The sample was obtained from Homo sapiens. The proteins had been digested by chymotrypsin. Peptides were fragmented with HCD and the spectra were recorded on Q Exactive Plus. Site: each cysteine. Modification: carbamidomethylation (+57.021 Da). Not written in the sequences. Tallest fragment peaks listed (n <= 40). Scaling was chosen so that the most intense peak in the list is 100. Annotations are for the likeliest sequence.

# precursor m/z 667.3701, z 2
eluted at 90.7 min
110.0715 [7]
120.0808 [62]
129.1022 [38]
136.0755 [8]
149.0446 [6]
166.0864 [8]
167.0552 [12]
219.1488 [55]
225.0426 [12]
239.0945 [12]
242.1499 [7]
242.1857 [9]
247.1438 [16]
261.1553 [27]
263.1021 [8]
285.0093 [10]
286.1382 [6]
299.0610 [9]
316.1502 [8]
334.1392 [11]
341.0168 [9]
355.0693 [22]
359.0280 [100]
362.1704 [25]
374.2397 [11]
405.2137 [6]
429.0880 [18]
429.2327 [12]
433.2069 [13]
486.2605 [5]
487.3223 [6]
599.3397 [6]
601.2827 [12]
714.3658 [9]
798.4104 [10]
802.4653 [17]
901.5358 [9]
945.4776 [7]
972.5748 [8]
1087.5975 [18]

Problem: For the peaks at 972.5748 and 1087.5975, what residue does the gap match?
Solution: The spacing comes out at 115.0227. That corresponds to aspartate (D), residue mass 115.0269.

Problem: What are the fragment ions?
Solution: 261.1553 y2, 374.2397 y3, 487.3223 y4, 802.4653 y7, 901.5358 y8, 972.5748 y9, 1087.5975 y10, 247.1438 b2, 362.1704 b3, 433.2069 b4, 219.1488 a2, 405.2137 a4, 242.1857 int IK, 263.1021 int FD, 286.1382 int DAV, 316.1502 int VTD, 334.1392 int FDA, 429.2327 int TDVI, 120.0808 Imm-F

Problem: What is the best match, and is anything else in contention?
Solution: VFDAVTDVIIKN (prob. 0.99)

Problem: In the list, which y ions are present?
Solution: y2, y3, y4, y7, y8, y9 and y10.